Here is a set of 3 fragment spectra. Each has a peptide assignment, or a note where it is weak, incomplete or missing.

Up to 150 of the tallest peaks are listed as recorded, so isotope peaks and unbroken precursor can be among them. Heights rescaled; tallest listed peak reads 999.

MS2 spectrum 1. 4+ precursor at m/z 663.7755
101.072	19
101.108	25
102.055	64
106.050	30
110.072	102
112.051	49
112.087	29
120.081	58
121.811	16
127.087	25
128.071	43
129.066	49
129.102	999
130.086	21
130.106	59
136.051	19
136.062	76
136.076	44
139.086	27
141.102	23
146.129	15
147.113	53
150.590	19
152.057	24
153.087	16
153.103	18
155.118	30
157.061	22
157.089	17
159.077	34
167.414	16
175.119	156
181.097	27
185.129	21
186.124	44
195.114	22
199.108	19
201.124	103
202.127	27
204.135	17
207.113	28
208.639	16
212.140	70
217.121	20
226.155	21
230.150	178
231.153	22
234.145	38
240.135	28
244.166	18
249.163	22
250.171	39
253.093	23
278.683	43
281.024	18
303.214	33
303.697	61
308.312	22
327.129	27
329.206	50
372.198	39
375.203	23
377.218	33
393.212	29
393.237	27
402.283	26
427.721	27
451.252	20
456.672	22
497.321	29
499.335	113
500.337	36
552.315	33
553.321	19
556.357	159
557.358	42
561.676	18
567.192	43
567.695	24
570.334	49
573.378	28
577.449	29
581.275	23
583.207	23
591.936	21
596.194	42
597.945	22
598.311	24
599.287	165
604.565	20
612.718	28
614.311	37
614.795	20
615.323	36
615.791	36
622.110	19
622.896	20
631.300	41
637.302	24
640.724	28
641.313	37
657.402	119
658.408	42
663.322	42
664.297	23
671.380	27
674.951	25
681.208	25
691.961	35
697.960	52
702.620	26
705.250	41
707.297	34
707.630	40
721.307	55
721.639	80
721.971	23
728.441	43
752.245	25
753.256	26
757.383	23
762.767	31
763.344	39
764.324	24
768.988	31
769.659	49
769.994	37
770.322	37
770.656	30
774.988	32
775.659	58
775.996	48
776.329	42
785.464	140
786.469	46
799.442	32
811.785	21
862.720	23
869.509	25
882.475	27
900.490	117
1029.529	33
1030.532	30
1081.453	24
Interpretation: unassigned

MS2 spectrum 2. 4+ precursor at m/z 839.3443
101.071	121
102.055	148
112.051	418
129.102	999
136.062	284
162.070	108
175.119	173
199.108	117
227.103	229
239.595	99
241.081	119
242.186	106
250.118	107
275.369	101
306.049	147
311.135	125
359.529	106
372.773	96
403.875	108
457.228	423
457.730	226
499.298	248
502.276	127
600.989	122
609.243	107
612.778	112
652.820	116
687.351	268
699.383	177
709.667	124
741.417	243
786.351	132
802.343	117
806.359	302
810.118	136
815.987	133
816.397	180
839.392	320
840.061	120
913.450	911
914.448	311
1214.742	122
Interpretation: no confident match

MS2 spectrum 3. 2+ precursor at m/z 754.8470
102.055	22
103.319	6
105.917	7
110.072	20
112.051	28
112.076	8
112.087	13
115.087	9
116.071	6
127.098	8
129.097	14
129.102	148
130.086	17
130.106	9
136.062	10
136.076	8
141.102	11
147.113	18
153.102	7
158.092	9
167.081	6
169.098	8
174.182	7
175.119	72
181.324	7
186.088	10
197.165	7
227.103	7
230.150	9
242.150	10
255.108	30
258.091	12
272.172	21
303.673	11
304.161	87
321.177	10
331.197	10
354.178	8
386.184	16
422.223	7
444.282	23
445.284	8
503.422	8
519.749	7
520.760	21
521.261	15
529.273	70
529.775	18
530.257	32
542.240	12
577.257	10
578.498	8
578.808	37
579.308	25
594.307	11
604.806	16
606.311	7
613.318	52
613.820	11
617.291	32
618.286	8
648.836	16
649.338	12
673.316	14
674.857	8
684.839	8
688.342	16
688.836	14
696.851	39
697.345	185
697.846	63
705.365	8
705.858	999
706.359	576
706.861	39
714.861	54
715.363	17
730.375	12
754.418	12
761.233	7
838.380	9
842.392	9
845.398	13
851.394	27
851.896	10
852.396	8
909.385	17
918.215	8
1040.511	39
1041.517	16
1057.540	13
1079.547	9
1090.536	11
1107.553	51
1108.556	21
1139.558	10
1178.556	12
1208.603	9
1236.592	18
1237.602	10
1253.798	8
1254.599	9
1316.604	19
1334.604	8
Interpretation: NAS[+79.9663]VPNLRGSEER
Match probability: 0.99
Mass error: +0.9 ppm
Residues whose order the peaks leave open: N1-A2, P5-R8, G9-E11
Ions assigned:
m/z 175.119: y1
m/z 304.161: y2
m/z 577.257: y5
m/z 1057.540: y9
m/z 529.273: y9²⁺
m/z 578.808: y10²⁺
m/z 186.088: b2
m/z 1040.511: y9-NH3
m/z 520.760: y9-NH3²⁺
m/z 613.318: y11-H3PO4²⁺
m/z 648.836: y12-H3PO4²⁺
m/z 255.108: b3-H3PO4
m/z 354.178: b4-H3PO4
m/z 1107.553: b11-H3PO4
m/z 1236.592: b12-H3PO4
m/z 158.092: a2
m/z 705.858: prec-H3PO4²⁺
m/z 102.055: immonium E
m/z 112.087: immonium R-NH3
m/z 521.261: y9-NH3²⁺ 13C
m/z 529.775: y9²⁺ 13C
m/z 579.308: y10²⁺ 13C
m/z 613.820: y11-H3PO4²⁺ 13C
m/z 649.338: y12-H3PO4²⁺ 13C
m/z 706.359: prec-H3PO4²⁺ 13C
m/z 706.861: prec-H3PO4²⁺ 13C2
m/z 1041.517: y9-NH3 13C
m/z 1108.556: b11-H3PO4 13C
m/z 1237.602: b12-H3PO4 13C

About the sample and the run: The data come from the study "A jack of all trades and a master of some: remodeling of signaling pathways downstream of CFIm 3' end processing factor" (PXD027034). The sample derives from Homo sapiens. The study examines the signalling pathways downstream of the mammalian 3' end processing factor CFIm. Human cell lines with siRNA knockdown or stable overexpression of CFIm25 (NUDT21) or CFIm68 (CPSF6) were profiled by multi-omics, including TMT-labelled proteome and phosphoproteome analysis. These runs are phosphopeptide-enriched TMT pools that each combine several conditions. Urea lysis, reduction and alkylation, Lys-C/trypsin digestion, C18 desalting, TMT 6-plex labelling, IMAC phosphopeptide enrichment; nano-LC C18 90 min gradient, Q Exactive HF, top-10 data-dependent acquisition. Spectrometer: Q Exactive HF.